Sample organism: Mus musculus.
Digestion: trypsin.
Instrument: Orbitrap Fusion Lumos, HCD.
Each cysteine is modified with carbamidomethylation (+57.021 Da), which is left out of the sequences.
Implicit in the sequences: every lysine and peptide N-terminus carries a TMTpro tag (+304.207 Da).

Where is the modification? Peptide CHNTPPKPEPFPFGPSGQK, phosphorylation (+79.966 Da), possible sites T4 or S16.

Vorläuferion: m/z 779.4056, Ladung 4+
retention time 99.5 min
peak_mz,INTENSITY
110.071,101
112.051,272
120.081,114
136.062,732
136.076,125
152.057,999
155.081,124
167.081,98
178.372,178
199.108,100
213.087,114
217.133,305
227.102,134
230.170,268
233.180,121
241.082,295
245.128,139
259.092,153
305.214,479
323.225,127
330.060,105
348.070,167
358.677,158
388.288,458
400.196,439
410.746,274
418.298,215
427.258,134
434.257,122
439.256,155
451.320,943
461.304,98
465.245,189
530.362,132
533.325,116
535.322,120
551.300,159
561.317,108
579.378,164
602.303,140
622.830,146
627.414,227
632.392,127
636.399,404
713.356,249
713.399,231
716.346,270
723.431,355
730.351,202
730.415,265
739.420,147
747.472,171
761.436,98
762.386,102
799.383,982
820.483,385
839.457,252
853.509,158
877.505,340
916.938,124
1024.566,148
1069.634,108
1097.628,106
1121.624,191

The site turns out to be T4: CHNT(ph)PPKPEPFPFGPSGQK. y4 at 723.431, y5 at 820.483 and y6 at 877.505 can be matched with the modification on T4, but not with it on S16.

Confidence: near certain, 99%
Labelled peaks: 110.071 (immonium H); 120.081 (immonium F); 155.081 (int(GP)); 199.108 (int(PE-CO)); 217.133 (int(PF-CO)); 227.102 (int(PE)); 245.128 (int(PF)); 305.214 (whole tag); 358.677 (b3²⁺); 400.196 (b4-H3PO4²⁺); 410.746 (y5²⁺); 439.256 (y6²⁺); 451.320 (y1); 465.245 (b1); 530.362 (int(PK)); 561.317 (y8²⁺); 579.378 (y2); 602.303 (b2); 627.414 (int(PPK)); 636.399 (y3); 713.399 (b7-H3PO4²⁺); 716.346 (b3); 723.431 (y4); 762.386 (b7²⁺); 799.383 (b4-H3PO4); 820.483 (y5); 853.509 (int(PPKPE)); 877.505 (y6); 1024.566 (y7); 1121.624 (y8)